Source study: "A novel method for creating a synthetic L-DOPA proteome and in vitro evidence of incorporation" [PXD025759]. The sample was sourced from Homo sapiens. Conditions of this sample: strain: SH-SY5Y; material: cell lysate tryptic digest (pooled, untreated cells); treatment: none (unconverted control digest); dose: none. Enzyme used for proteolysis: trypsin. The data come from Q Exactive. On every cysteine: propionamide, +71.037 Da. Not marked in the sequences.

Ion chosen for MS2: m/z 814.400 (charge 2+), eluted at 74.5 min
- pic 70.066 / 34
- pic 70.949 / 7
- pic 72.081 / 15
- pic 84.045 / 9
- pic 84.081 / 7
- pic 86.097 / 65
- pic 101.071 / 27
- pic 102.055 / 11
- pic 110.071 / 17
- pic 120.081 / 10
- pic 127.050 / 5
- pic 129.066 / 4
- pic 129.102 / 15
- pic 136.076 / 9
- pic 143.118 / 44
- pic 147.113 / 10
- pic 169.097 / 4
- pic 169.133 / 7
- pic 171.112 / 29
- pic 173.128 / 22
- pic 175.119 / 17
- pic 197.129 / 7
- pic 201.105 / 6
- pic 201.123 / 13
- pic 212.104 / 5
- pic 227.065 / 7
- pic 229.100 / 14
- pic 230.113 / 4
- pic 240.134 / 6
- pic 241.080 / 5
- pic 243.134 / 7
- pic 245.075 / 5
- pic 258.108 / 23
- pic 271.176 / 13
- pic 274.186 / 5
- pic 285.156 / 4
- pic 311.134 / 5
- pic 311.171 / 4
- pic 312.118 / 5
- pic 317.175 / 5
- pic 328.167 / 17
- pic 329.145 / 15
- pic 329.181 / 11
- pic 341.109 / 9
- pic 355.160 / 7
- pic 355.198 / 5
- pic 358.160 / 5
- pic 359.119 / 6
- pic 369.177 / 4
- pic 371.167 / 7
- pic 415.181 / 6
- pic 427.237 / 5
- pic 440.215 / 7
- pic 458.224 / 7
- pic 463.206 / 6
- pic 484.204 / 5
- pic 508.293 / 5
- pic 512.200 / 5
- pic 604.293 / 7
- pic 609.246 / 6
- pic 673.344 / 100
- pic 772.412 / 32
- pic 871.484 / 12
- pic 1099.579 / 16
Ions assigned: 175.119 = y_1 +R, 463.206 = y_3 +CN, 673.344 = y_5 +PL, 772.412 = y_6 +V, 871.484 = y_7 +V, 1099.579 = y_9 +PM, 171.112 = b_2 +GI, 415.181 = b_4 +ED, 512.200 = b_5-NH3, 609.246 = b_6-NH3, 143.118 = a_2, 169.133 = internal-VP-CO, 197.129 = internal-VP, 201.105 = internal-PM-CO, 212.104 = internal-NP, 227.065 = internal-ED-H2O, 229.100 = internal-PM, 243.134 = internal-IE, 245.075 = internal-ED, 328.167 = internal-PMV, 341.109 = internal-EDN-H2O, 358.160 = internal-IED, 359.119 = internal-EDN, 427.237 = internal-PMVV, 70.066 = immonium P, 72.081 = immonium V, 84.045 = immonium E-H2O, 86.097 = immonium L/I, 102.055 = immonium E
Rank 1: GIEDNPMVVPLCNR
Conf.: secure
PTMs: only the fixed ones; Chemical formula: C68H114N20O22S2; Calculated monoisotopic mass: 1626.7858 Da; Matched intensity: 62%; From protein: Valine--tRNA ligase (VARS1, P26640); Taxon: Homo sapiens